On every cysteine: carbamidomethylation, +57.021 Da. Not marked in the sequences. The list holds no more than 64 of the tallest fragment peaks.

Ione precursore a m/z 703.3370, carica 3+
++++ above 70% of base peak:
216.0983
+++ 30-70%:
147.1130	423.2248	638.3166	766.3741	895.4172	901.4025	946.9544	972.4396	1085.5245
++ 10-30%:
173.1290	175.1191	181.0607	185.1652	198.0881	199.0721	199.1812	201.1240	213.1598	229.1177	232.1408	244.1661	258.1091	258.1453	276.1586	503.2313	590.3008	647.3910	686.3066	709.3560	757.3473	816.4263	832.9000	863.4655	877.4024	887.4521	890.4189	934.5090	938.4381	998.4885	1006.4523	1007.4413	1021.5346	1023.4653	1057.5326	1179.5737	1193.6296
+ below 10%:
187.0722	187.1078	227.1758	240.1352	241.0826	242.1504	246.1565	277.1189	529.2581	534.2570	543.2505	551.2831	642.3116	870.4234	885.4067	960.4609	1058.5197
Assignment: SQLDDRADALQEGASQFEK - almost certain, 99%
Molecular formula: C87H138N26O35; Calculated monoisotopic mass: 2106.9818 Da; Precursor mass error: +3.5 ppm; Bonds covered: 14 of 18; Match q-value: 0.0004; Neutral mass: 2106.989 Da; Order taken from the database: S1-Q2, D5-D8
Fragment ions: y1 = 147.1130 | y2 = 276.1586 | y3 = 423.2248 | y4 = 551.2831 | y5 = 638.3166 | y6 = 709.3560 | y7 = 766.3741 | y8 = 895.4172 | y15^2+ = 832.9000 | y16^2+ = 890.4189 | y17^2+ = 946.9544 | b2 = 216.0983 | b8 = 901.4025 | b9 = 972.4396 | b10 = 1085.5245 | y2-18 = 258.1453 | y4-17 = 534.2570 | y8-18 = 877.4024 | y9-17 = 1006.4523 | y9-18^2+ = 503.2313 | y17-17^2+ = 938.4381 | b2-18 = 198.0881 | b2-17 = 199.0721 | a10 = 1057.5326 | int. AD = 187.0722 | int. LD-28 = 201.1240 | int. LD = 229.1177 | int. QL = 242.1504 | int. QE = 258.1091 | int. FE = 277.1189

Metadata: The study's record names Caenorhabditis elegans and Homo sapiens. Peptides were produced with trypsin as the protease. Instrument: Q Exactive HF; fragmentation: HCD.